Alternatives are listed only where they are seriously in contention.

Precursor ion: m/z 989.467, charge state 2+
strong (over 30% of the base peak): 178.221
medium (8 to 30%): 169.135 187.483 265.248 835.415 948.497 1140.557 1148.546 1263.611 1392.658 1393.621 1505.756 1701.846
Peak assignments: 835.415 y(8) | 948.497 y(9) +I | 1263.611 y(12) +DAE | 1392.658 y(13) +E | 1505.756 y(14) +L | 1701.846 y(16) +PV
Best hit: EM[Oxidation]PVLEDAEIGATNPYGR (fairly confident)
Formula: C84H132N22O31S
Calculated mass: 1976.9150 Da
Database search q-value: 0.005
Source protein: Uncharacterized protein (I4F81_002140, A0ACC3BNJ6)
Measured neutral mass: 1976.919 Da
Order not fixed by the main ion series: E1-M2, P3-V4, D7-E9, G11-R18

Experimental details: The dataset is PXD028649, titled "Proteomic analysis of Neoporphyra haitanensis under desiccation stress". organism=Pyropia haitanensis. The study asks how the intertidal red alga Neoporphyra haitanensis responds at the protein level to desiccation and rehydration cycling. Thalli were air-dried to set relative water contents and then rehydrated. These runs compare fully hydrated thalli with thalli dried to 5% relative water content, using label-free proteomics. Sample conditions: material: thalli; treatment: desiccation to 5% relative water content. Proteins were proteolysed with trypsin. Data were collected with HCD fragmentation on Orbitrap Fusion Lumos.